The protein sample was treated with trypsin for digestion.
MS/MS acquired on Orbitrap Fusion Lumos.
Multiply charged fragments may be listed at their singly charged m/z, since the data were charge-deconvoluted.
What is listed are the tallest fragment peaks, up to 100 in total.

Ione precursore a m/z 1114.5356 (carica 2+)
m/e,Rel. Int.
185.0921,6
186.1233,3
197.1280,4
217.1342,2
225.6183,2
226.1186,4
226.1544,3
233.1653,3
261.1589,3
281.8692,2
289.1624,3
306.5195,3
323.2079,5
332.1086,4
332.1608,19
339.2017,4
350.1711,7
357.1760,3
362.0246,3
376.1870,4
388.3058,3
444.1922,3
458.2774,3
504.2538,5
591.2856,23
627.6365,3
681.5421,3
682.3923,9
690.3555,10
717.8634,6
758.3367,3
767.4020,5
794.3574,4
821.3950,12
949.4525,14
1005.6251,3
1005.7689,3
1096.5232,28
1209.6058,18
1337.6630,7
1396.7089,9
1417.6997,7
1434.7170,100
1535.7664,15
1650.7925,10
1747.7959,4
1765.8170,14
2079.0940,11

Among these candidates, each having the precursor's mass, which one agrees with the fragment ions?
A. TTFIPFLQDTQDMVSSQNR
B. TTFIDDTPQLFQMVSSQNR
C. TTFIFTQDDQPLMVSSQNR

TTFIDDTPQLFQMVSSQNR, choice B.

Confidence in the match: 0.99
Matched peaks: b2-H2O (185.0921), internal PQ (226.1186), internal FI-CO (233.1653), internal FI (261.1589), y2 (289.1624), internal DDT (332.1086), b3-H2O (332.1608), internal PQL (339.2017), b3 (350.1711), internal FID (376.1870), y4 (504.2538), y5 (591.2856), y6 (690.3555), y12(2+) (717.8634), b7 (794.3574), y7 (821.3950), y8 (949.4525), y9 (1096.5232), y10 (1209.6058), y11 (1337.6630), y12-NH3 (1417.6997), y12 (1434.7170), y13 (1535.7664), y14 (1650.7925), y15-H2O (1747.7959), y15 (1765.8170)